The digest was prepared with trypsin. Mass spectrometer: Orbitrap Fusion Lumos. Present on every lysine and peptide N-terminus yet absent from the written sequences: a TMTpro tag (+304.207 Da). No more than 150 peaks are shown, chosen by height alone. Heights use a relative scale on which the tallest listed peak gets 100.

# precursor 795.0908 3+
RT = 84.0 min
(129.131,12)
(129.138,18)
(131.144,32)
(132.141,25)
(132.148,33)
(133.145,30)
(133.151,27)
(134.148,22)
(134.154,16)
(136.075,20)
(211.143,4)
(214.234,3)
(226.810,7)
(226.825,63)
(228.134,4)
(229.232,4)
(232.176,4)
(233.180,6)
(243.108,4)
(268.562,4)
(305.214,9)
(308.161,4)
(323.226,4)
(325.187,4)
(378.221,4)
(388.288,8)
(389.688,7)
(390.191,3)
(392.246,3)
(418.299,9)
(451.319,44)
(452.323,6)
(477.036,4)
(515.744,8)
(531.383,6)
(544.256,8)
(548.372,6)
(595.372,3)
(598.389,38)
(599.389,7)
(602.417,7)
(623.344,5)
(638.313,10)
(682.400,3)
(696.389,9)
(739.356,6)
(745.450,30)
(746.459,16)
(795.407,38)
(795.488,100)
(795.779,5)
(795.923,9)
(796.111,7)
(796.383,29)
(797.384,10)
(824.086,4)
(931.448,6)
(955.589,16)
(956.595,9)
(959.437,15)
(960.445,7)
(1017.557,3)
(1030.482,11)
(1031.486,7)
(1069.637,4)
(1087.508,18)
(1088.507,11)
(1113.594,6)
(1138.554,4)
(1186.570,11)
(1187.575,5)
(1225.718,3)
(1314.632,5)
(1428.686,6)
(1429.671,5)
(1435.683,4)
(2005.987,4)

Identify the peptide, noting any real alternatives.
#1 SMN[Deamidated]TGYAGVQNPLFFK (prob. 0.98)

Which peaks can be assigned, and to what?
129.131 -> reporter | 129.138 -> reporter | 131.144 -> reporter | 132.141 -> reporter | 132.148 -> reporter | 133.145 -> reporter | 133.151 -> reporter | 134.148 -> reporter | 134.154 -> reporter | 136.075 -> imm. Y | 211.143 -> int. PL | 228.134 -> int. VQ | 243.108 -> int. QN | 305.214 -> whole tag | 325.187 -> int. NPL | 392.246 -> b1 | 451.319 -> y1 | 452.323 -> y1 iso1 | 598.389 -> y2 | 599.389 -> y2 iso1 | 638.313 -> b3 | 739.356 -> b4 | 745.450 -> y3 | 746.459 -> y3 iso1 | 931.448 -> a6 | 955.589 -> y5 | 956.595 -> y5 iso1 | 959.437 -> b6 | 960.445 -> b6 iso1 | 1030.482 -> b7 | 1031.486 -> b7 iso1 | 1069.637 -> y6 | 1087.508 -> b8 | 1088.507 -> b8 iso1 | 1186.570 -> b9 | 1187.575 -> b9 iso1 | 1314.632 -> b10 | 1428.686 -> b11

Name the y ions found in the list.
y1, y2, y3, y5 and y6.

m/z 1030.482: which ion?
m/z 1030.482 is identified as b7, representing the first 7 residues (SMNTGYA), charge 1+.

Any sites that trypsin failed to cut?
None.

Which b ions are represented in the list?
b1, b3, b4, b6, b7, b8, b9, b10 and b11.